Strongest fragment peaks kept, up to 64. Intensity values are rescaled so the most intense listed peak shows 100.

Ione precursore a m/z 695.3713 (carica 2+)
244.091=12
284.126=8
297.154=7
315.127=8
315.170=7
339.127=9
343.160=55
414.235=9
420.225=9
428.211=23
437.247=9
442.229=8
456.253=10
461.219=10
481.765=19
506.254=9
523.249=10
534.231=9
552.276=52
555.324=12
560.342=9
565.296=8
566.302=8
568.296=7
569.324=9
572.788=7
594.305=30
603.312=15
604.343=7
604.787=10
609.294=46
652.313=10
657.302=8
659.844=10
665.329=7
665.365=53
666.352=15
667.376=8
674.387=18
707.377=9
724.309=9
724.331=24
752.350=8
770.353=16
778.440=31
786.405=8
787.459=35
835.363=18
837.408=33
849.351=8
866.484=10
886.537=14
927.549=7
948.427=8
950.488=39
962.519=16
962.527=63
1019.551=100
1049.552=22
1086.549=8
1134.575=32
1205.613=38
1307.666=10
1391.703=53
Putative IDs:
- AIADGPSILDYVR (0.99)
Calculated mass: 1388.7300 Da
Mass error: -1.4 ppm
Share of listed intensity explained: 42%
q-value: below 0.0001
Protein: Cyclohexanone monooxygenase (CCNA_02652, A0A0H3CB53)
Position in protein: 75-87
Species: Caulobacter vibrioides
Observed mass: 1388.728 Da
Order taken from the database: P6-S7, Y11-R13
Assigned peaks: y3 = 437.247; y4 = 552.276; y5 = 665.365; y6 = 778.440; y8 = 962.527; y8^2 = 481.765; y9 = 1019.551; y10 = 1134.575; y11 = 1205.613; y11^2 = 603.312; y12^2 = 659.844; b5 = 428.211; y3-NH3 = 420.225; y11-H2O^2 = 594.305; b8-H2O = 707.377; internal-ADG = 244.091
Likely also present: HRPDYTPHVDC[+57.0215]GDFVVVINADKVK (4+, m/z 696.10): y5 = 560.342; b6 = 770.353; y7 = 787.459; y8 = 886.537

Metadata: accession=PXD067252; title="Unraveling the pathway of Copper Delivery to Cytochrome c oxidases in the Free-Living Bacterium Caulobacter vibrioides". The sample derives from Caulobacter vibrioides NA1000. Conditions of this sample: strain: NA1000; material: whole cells. The digestion used trypsin. Run on timsTOF Pro.